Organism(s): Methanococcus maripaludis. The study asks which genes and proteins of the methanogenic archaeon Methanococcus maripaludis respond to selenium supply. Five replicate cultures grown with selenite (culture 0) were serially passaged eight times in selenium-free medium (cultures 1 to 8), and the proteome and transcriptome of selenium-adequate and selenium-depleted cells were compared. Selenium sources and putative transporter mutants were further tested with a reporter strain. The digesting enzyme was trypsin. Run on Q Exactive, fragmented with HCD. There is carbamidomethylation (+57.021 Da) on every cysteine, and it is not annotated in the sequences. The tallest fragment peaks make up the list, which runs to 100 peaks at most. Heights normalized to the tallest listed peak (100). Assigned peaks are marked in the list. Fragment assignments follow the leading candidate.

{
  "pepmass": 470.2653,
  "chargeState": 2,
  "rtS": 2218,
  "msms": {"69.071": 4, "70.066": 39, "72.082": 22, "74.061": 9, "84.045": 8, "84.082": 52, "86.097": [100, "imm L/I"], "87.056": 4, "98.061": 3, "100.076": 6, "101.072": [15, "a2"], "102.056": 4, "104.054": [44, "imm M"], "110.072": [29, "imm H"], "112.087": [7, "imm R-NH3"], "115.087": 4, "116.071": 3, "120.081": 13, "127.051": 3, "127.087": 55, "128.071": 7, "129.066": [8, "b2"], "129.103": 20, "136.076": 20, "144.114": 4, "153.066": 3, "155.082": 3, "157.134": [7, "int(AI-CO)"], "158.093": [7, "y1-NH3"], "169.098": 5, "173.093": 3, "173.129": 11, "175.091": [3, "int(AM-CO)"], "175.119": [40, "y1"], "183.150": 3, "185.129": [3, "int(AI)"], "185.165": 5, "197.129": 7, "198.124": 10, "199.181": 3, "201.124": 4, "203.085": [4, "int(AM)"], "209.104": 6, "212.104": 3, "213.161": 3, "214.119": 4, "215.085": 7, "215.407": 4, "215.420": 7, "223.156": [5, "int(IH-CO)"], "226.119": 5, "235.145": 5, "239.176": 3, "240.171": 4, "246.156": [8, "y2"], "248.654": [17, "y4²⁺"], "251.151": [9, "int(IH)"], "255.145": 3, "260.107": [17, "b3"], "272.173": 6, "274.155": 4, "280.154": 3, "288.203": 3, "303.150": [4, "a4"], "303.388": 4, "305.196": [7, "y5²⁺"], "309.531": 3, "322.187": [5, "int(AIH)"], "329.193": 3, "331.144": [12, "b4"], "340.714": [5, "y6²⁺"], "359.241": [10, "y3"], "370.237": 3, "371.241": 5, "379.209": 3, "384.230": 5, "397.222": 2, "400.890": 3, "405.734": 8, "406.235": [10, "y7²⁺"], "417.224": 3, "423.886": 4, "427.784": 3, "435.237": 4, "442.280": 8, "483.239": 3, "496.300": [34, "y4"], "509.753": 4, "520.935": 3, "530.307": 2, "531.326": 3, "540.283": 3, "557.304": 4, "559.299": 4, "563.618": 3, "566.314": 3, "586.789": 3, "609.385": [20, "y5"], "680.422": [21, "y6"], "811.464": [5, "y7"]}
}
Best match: GAMAIHIAR (very high, 99%)
Chemical formula: C40H70N14O10S | Precursor mass error: +4.3 ppm | Intensity explained: 48% | Bonds covered: 7 of 8 | Neutral mass: 938.516 Da | Order taken from the database: G1-A2